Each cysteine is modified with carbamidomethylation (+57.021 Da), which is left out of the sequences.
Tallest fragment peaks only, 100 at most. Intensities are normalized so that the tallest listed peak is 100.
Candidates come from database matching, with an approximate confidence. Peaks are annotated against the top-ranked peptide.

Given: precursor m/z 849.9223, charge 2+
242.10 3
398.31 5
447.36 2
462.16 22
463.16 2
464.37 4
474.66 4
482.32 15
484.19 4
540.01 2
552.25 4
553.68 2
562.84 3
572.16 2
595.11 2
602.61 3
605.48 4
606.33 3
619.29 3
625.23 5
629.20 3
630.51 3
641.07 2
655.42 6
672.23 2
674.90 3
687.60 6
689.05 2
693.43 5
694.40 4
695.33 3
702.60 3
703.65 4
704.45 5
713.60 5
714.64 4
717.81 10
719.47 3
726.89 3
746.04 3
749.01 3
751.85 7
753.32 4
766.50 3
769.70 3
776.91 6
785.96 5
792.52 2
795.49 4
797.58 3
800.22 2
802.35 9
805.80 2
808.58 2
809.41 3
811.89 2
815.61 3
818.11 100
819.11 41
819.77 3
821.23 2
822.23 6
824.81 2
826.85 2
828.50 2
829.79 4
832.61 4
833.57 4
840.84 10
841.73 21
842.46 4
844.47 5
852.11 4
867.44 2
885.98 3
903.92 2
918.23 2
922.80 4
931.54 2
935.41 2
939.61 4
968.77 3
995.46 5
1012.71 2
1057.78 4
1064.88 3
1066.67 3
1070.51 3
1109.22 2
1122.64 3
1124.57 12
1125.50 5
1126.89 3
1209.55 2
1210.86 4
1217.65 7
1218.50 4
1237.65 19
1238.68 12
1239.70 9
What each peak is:
462.16: y4
463.16: y4 iso1
464.37: b4-H2O
482.32: b4
552.25: b5-NH3
704.45: y6
795.49: b7
840.84: p-H2O 2+
841.73: p-NH3 2+
995.46: b9
1124.57: b10
1125.50: b10 iso1
1217.65: y11
1218.50: y11 iso1
1237.65: b11
1238.68: b11 iso1
Leading candidate: RPLDSPEAEELPAM[+15.9949]K, probability 99%
Mods: oxidation on M14
Calculated mass: 1697.8294 Da
Explained intensity: 26%
Cleavages seen: 5 of 14
Species: Homo sapiens
Observed mass: 1697.830 Da

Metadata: Source species: Homo sapiens. Conditions of this sample: strain: HEK293 Flp-In T-REx; material: centrosome-nucleus complexes; extract: streptavidin pull-down (BioID). The proteins were cleaved with trypsin. Fragment spectra were generated by CID and measured on Orbitrap Fusion. The fragment scans are low resolution (about ±0.5 m/z).